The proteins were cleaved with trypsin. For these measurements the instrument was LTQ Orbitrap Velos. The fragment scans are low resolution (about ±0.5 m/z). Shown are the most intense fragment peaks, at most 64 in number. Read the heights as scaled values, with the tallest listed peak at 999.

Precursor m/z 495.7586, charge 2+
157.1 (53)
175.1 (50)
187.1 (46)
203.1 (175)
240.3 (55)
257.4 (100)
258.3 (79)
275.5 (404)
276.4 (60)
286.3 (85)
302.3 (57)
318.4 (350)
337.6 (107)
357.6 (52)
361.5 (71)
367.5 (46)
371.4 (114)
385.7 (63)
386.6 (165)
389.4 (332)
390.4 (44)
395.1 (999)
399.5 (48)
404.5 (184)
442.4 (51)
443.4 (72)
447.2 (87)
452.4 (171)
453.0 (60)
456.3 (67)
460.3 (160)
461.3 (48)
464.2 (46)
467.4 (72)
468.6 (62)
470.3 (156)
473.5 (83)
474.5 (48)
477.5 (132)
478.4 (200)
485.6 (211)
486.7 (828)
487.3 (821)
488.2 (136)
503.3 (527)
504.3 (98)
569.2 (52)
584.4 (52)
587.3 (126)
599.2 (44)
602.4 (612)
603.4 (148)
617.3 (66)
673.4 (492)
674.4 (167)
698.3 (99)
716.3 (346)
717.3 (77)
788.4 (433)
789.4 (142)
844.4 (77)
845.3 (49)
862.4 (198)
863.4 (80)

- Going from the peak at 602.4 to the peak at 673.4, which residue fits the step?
  The spacing of 71.0 matches alanine (A), whose residue mass is 71.0.

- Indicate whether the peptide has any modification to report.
  No, there is none to report.

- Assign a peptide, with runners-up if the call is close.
  1. SDDAVVEKK (confidence 0.99)

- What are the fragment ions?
  a2 (175.1), b2 (203.1), y7++ (395.1), y8++ (452.4), parent-H2O++ (486.7), b5 (488.2), y4 (503.3), y4 M+1 (504.3), y5-H2O (584.4), b6 (587.3), y5 (602.4), y5 M+1 (603.4), y6 (673.4), y6 M+1 (674.4), b7-H2O (698.3), b7 (716.3), b7 M+1 (717.3), y7 (788.4), y7 M+1 (789.4), b8 (844.4), b8 M+1 (845.3)

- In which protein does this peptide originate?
  Uncharacterized protein (BEMITA_LOCUS6750, A0A9P0ACB9), residues 2 to 10.

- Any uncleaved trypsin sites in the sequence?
  1 missed: after K8.

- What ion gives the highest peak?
  Identity of m/z 395.1: y7++ - the last 7 residues (DAVVEKK), charge 2+.

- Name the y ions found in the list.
  y4, y5, y6, y7 and y8.